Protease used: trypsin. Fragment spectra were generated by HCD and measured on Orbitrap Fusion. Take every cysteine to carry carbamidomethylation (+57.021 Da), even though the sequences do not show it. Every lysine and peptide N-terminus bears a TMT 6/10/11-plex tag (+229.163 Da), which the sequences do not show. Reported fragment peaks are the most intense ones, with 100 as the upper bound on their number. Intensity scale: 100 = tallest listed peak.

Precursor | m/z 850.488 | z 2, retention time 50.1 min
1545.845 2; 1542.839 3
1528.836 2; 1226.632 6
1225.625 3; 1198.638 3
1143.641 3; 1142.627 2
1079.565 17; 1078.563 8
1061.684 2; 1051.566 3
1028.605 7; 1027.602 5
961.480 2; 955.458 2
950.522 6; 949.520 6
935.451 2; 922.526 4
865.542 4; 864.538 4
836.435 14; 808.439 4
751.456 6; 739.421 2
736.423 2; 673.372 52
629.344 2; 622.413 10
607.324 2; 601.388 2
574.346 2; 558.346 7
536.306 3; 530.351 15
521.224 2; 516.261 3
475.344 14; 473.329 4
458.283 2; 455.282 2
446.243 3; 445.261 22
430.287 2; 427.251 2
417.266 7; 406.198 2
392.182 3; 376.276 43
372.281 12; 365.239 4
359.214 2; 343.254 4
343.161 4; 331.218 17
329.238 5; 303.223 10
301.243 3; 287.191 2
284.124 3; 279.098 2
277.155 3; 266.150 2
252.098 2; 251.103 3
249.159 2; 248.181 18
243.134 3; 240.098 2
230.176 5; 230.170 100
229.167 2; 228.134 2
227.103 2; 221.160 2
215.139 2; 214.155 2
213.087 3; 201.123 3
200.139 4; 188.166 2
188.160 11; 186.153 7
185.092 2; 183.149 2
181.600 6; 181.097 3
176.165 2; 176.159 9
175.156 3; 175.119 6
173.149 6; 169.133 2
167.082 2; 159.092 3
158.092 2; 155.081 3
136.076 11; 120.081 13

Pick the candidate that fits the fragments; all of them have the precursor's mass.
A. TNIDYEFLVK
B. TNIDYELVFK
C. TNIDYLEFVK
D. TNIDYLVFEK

Answer: C
Matched ions (b and y): 11 for A, 11 for B, 15 for C and 11 for D.

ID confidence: 99%
Explained peaks: y1 (376.276) | y2 (475.344) | y3 (622.413) | y4 (751.456) | y5 (864.538) | y6 (1027.602) | y7 (1142.627) | b1 (331.218) | b2 (445.261) | b3 (558.346) | b4 (673.372) | b5 (836.435) | b6 (949.520) | b7 (1078.563) | b8 (1225.625) | b2-H2O (427.251) | a1 (303.223) | a2 (417.266) | a3 (530.351) | a5 (808.439) | internal NI-CO (200.139) | internal LE-CO (215.139) | internal NI (228.134) | internal LE (243.134) | internal YL-CO (249.159) | internal DY-CO (251.103) | internal YL (277.155) | internal DY (279.098) | internal NID (343.161) | internal IDY (392.182) | internal YLE (406.198) | internal DYLE (521.224) | Imm-F (120.081) | Imm-Y (136.076) | cleaved tag (230.170) | y5 isotope (865.542) | b6 isotope (950.522) | y6 isotope (1028.605)